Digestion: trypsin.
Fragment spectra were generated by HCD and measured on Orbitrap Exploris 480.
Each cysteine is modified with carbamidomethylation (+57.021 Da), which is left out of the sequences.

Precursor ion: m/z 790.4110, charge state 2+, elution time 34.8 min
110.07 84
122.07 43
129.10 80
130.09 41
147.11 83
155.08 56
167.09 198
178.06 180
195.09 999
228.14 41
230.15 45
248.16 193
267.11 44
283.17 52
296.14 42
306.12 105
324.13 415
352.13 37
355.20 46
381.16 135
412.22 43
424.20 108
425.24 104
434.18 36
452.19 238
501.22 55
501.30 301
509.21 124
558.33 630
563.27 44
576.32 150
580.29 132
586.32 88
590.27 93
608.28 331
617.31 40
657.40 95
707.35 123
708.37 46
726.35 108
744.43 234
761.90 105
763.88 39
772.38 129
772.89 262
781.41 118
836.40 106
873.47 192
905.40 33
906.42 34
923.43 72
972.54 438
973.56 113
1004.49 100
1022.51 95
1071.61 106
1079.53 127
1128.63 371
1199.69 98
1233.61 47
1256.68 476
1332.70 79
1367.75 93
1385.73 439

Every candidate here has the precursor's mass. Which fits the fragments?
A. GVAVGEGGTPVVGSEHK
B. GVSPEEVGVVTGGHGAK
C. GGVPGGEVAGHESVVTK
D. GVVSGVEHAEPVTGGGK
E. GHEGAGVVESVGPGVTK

GHEGAGVVESVGPGVTK, option E. Matching the b and y ions to the spectrum gives 3 for A, 2 for B, 5 for C, 2 for D and 27 for E.

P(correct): 99%
Peaks accounted for: 110.07 [Imm-H], 129.10 [y1-18], 130.09 [y1-17], 147.11 [y1], 155.08 [GP internal], 167.09 [a2], 195.09 [b2], 228.14 [AGV internal], 230.15 [y2-18], 248.16 [y2], 267.11 [HE internal], 306.12 [b3-18], 324.13 [b3], 381.16 [b4], 424.20 [a5], 434.18 [b5-18], 452.19 [b5], 501.30 [y5], 509.21 [b6], 558.33 [y6], 580.29 [a7], 590.27 [b7-18], 608.28 [b7], 617.31 [b14(2+)], 657.40 [y7], 707.35 [b8], 744.43 [y8], 761.90 [y16(2+)], 781.41 [parent-18(2+)], 836.40 [b9], 873.47 [y9], 905.40 [b10-18], 923.43 [b10], 972.54 [y10], 1004.49 [b11-18], 1022.51 [b11], 1071.61 [y11], 1079.53 [b12], 1128.63 [y12], 1199.69 [y13], 1233.61 [b14], 1256.68 [y14], 1385.73 [y15]